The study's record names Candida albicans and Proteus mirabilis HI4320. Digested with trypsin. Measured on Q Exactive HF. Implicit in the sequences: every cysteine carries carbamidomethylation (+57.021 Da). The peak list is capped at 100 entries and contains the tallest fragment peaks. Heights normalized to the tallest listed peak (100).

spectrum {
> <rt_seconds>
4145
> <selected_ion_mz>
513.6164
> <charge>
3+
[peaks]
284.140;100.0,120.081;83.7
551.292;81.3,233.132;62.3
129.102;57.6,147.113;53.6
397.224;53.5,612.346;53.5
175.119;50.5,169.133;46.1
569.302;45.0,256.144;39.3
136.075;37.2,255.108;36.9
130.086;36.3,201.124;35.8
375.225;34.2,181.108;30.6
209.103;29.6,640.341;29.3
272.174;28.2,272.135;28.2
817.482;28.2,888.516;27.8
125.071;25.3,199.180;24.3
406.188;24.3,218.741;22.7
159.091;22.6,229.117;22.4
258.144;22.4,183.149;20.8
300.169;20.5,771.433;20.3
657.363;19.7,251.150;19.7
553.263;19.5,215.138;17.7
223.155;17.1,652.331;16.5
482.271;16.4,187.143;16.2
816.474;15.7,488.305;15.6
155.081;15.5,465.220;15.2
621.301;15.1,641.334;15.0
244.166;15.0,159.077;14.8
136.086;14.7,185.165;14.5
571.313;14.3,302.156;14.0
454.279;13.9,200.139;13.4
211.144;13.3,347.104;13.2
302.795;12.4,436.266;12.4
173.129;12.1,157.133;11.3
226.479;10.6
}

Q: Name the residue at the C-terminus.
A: K, lysine.

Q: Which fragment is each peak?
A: 551.292 b5-H2O, 129.102 y1-H2O, 147.113 y1, 397.224 internal PWI, 612.346 a6, 569.302 b5, 255.108 b2-NH3, 130.086 y1-NH3, 375.225 y3, 640.341 b6, 272.135 b2, 159.091 W immonium, 258.144 y2-H2O, 771.433 y6, 657.363 y5-NH3, 482.271 b4, 488.305 y4, 454.279 a4

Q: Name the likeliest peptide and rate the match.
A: DRPLSAQPWIVEK
Confidence: 0.99

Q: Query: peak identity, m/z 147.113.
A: The ion at m/z 147.113 is y1, corresponding to the last residue (K), charge 1+.

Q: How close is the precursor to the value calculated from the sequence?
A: We calculate m/z 513.6157, so the error is +1.4 ppm.

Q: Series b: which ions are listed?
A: b2, b4, b5 and b6.